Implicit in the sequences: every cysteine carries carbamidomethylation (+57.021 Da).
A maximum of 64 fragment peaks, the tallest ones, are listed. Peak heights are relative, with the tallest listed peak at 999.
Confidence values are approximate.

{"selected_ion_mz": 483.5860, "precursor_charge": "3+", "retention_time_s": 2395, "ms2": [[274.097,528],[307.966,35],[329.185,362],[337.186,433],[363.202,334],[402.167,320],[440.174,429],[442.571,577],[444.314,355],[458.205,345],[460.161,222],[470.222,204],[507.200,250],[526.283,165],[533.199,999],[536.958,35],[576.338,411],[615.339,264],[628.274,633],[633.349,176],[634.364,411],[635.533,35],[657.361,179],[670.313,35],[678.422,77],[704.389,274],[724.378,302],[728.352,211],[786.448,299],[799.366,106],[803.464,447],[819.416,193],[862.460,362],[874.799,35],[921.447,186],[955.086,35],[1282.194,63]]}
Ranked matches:
#1 QSDAMIVAGTLTNK (90%)
Modifications: none
Calculated mass: 1447.7341 Da
Intensity explained: 38%
Cleavages seen: 6 of 13
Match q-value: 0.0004
Protein match: NADH:ubiquinone oxidoreductase subunit 10 (CHLRE_12g492300v5, Q6V9B0)
Residues: 67-80
Species: Chlamydomonas reinhardtii
Measured neutral mass: 1447.736 Da
Residues whose order the peaks leave open: Q1-A4, T10-K14
Peak annotations:
mz,ion
533.199,b(5)
628.274,b(6)-H2O
803.464,y(8)
576.338,y(5)
402.167,b(4)
786.448,y(8)-NH3
704.389,y(7)
615.339,y(6)-H2O
633.349,y(6)
799.366,b(8)-NH3

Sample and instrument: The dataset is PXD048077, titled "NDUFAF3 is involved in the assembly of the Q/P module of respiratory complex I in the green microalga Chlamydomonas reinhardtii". The sample is from Chlamydomonas reinhardtii. Conditions of this sample: material: purified mitochondria; extract: immunoprecipitation eluate. The digestion used trypsin. Analysis was carried out on Q Exactive.